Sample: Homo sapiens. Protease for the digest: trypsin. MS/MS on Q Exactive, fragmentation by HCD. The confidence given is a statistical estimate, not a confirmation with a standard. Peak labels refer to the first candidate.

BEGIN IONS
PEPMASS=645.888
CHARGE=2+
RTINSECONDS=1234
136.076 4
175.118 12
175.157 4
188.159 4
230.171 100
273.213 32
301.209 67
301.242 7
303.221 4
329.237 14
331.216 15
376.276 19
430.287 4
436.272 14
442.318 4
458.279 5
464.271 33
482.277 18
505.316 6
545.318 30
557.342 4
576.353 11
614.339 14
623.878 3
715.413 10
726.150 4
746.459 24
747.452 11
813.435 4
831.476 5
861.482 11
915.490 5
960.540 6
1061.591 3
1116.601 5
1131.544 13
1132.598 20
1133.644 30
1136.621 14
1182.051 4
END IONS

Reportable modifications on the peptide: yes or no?
Yes. Modification entry: a TMT 6/10/11-plex tag on the N-terminus and a TMT 6/10/11-plex tag on K8.

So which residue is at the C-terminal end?
Lysine, i.e. K.

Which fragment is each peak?
230.171 (whole tag), 303.221 (a1), 331.216 (b1), 376.276 (y1), 430.287 (b2), 505.316 (y2), 545.318 (b3), 576.353 (y3), 715.413 (b5), 746.459 (y5), 861.482 (y6), 915.490 (b7), 960.540 (y7)

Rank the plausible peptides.
1. [TMT6plex]-TVDVAAEK[TMT6plex] (prob. 0.99)

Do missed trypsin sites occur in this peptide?
There are none.

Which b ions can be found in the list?
b1, b2, b3, b5 and b7.

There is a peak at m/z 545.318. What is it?
The signal at m/z 545.318 corresponds to b3, namely the first 3 residues (TVD), charge 1+.